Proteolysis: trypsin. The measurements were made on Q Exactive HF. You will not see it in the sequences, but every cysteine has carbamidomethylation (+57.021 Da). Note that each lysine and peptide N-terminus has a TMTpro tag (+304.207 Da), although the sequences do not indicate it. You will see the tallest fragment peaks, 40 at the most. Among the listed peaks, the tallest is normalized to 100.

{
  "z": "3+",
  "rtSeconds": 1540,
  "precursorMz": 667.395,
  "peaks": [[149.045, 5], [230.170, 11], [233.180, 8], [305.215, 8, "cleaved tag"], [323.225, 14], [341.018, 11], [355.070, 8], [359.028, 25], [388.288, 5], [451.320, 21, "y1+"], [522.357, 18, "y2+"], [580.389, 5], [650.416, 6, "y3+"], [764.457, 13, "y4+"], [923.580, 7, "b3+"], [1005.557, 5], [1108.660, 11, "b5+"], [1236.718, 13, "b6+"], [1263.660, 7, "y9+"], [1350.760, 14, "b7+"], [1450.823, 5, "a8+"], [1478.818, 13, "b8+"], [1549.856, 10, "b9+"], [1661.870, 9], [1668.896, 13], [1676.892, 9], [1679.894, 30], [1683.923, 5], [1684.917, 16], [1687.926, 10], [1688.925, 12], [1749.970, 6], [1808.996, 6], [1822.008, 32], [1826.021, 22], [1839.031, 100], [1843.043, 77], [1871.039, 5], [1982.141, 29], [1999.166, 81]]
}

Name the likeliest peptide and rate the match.
KGEANQNQAK, 99%

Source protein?
Ribosome-binding protein 1 (Rrbp1, F1M853), residues 371 to 380.

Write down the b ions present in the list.
b3, b5, b6, b7, b8 and b9.

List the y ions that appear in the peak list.
y1, y2, y3, y4 and y9.

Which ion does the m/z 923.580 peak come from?
m/z: 923.580 | Ion: b3+ | Description: the first 3 residues (KGE), charge 1+